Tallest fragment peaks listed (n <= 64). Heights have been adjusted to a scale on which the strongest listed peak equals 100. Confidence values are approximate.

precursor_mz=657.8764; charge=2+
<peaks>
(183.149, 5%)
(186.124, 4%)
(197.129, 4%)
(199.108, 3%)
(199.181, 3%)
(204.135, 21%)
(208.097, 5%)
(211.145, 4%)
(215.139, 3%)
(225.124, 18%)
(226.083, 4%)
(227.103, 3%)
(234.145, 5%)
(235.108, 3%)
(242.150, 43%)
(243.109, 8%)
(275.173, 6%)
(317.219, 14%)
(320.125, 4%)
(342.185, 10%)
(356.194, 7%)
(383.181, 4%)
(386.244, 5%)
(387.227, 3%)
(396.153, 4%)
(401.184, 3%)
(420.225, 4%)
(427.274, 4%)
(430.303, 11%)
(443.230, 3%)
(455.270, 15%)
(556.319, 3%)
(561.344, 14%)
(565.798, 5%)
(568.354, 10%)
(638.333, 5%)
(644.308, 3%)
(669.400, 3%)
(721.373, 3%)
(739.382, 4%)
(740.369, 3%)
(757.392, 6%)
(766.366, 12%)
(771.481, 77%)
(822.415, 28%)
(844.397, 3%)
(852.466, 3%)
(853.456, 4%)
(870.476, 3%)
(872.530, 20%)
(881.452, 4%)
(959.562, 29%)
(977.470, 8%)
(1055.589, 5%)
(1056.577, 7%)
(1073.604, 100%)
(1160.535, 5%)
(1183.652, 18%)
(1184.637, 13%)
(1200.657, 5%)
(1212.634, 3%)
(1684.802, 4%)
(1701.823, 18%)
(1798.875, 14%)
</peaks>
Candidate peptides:
#1 IQNSTPIMLIGK 0.99
Modifications: none
Elemental formula: C58H103N15O17S
Explained intensity: 69%
Cleavages seen: 8 of 11
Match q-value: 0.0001
Protein match: Midasin (MDN1, Q12019)
Precursor neutral mass: 1313.738 Da
Order not shown by the fragments: I1-Q2, P6-I7, G11-K12
Peak annotations: 183.149 [internal PI-CO] | 186.124 [y2-H2O] | 199.108 [internal TP] | 204.135 [y2] | 211.145 [internal PI] | 225.124 [b2-NH3] | 242.150 [b2] | 243.109 [internal QN] | 317.219 [y3] | 342.185 [internal PIM] | 356.194 [b3] | 386.244 [y7²⁺] | 430.303 [y4] | 443.230 [b4] | 455.270 [internal PIML] | 561.344 [y5] | 568.354 [internal PIMLI] | 771.481 [y7] | 872.530 [y8] | 959.562 [y9] | 1055.589 [y10-H2O] | 1056.577 [y10-NH3] | 1073.604 [y10] | 1183.652 [y11-H2O] | 1184.637 [y11-NH3]

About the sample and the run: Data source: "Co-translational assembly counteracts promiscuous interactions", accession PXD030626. Sample source (organism): Saccharomyces cerevisiae. Sample details: material: affinity pull-down eluate. The protease here was trypsin. Source instrument: Orbitrap Fusion Lumos. Charge deconvolution was applied to those fragments whose charge was readable.